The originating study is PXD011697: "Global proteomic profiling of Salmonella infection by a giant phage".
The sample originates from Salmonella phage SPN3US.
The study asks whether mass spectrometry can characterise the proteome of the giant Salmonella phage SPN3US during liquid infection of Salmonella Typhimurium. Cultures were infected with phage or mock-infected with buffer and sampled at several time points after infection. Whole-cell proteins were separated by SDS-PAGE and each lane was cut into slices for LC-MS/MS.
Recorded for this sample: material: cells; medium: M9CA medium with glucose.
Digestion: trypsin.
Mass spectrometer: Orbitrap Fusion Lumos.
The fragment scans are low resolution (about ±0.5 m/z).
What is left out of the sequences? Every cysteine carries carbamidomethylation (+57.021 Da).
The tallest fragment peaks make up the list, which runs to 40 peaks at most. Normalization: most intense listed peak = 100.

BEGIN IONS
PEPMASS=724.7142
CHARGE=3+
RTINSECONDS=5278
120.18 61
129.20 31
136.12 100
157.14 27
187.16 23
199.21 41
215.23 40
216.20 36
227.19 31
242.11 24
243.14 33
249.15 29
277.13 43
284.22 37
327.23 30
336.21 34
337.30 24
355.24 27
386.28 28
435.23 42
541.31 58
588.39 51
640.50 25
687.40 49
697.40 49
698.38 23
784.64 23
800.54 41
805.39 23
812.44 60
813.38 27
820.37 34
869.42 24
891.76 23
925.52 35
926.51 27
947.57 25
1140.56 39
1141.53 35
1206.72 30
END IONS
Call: VGYDVATNVLSQLDGVGSLHK 0.99
PTMs: none | Theoretical neutral mass: 2171.1222 Da
Identified fragments: 129.20 (a2 or y1-H2O), 136.12 (imm(Y)), 157.14 (b2), 199.21 (y3++), 284.22 (y2), 435.23 (b4), 541.31 (y5), 640.50 (y6), 697.40 (y7), 698.38 (y7 isotope), 784.64 (y15++), 812.44 (y8), 813.38 (y8 isotope), 820.37 (b8), 869.42 (y17++), 925.52 (y9), 1140.56 (y11), 1141.53 (y11 isotope)